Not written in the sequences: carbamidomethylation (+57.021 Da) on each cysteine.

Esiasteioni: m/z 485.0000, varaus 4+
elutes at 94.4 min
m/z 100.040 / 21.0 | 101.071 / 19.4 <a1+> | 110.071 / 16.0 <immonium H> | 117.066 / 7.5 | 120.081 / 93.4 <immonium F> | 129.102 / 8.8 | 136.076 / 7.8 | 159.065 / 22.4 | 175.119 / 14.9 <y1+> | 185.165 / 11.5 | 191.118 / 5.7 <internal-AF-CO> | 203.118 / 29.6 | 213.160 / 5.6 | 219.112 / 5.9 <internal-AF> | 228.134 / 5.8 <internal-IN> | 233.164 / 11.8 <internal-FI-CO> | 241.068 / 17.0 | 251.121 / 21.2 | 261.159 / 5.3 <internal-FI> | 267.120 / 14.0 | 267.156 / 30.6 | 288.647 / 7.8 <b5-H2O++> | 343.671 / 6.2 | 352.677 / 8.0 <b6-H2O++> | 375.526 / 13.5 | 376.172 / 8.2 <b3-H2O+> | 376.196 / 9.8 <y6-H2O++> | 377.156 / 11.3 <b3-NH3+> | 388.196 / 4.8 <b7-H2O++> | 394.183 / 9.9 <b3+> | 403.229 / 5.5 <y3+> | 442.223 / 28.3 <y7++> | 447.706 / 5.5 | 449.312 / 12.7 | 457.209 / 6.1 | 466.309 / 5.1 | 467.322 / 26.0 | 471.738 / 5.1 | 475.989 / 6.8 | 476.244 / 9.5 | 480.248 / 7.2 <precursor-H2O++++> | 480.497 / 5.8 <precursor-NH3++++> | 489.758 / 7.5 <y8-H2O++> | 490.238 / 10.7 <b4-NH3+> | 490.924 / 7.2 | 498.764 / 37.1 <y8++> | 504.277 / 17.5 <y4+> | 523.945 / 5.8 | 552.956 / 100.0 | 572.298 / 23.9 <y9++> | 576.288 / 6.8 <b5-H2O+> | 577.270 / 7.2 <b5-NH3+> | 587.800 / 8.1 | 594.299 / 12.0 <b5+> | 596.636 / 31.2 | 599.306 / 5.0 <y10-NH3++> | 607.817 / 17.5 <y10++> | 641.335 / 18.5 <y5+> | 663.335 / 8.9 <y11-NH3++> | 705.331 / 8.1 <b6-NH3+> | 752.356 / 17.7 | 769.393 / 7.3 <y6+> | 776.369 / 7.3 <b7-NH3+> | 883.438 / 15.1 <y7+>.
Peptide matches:
1. QQHLSQAFINQHTVER selected as M+1 | 0.90
Chemical formula: C83H130N28O26
Theoretical neutral mass: 1934.9711 Da
Share of listed intensity explained: 52%
Backbone bonds with an ion: 11 of 15
From protein: Zinc finger CCCH domain-containing protein 8 (ZC3H8, Q8N5P1)
Residues: 176-191
Stretches of unproven order: Q1-H3, L4-S5, V14-E15

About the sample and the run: Organism of origin: Homo sapiens. Sample details: strain: K562; material: nuclei; treatment: UV crosslinking; dose: 0.4 J/cm2 UVC; extract: serial poly(A) RNA interactome capture; method: nanoLC-MS/MS Q Exactive Plus, data-dependent; fraction: strong anion exchange pH 11. The peptides result from digestion with trypsin. Fragmentation was done with HCD.